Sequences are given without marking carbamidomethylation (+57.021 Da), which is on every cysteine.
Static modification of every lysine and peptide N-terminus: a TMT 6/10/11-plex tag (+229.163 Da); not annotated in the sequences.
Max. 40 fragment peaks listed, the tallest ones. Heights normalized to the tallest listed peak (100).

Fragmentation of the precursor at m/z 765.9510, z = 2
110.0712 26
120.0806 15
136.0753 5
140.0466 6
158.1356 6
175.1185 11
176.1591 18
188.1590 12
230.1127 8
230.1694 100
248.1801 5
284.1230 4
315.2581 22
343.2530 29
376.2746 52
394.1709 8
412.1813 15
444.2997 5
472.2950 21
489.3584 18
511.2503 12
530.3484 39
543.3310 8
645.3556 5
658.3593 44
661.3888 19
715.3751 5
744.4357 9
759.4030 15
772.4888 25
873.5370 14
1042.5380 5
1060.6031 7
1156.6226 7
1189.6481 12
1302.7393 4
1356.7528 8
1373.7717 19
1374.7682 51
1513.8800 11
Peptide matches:
1) IEADTPWLK, 99%
Monoisotopic mass: 1529.8859 Da; Mass error: +1.0 ppm; Bonds covered: 7 of 8; Taxon: Nematostella vectensis; Stretches of unproven order: P6-W7
Peak labels:
- 376.2746: y1
- 489.3584: y2
- 772.4888: y4
- 873.5370: y5
- 343.2530: b1
- 472.2950: b2
- 543.3310: b3
- 658.3593: b4
- 759.4030: b5
- 1042.5380: b7
- 315.2581: a1
- 444.2997: a2
- 230.1694: whole tag

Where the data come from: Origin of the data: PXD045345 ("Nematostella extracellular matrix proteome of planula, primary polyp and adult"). Taxon: Nematostella vectensis. Sample conditions: material: decellularized mesoglea (extracellular matrix). Proteins were cut into peptides with trypsin. Acquisition instrument: Q Exactive.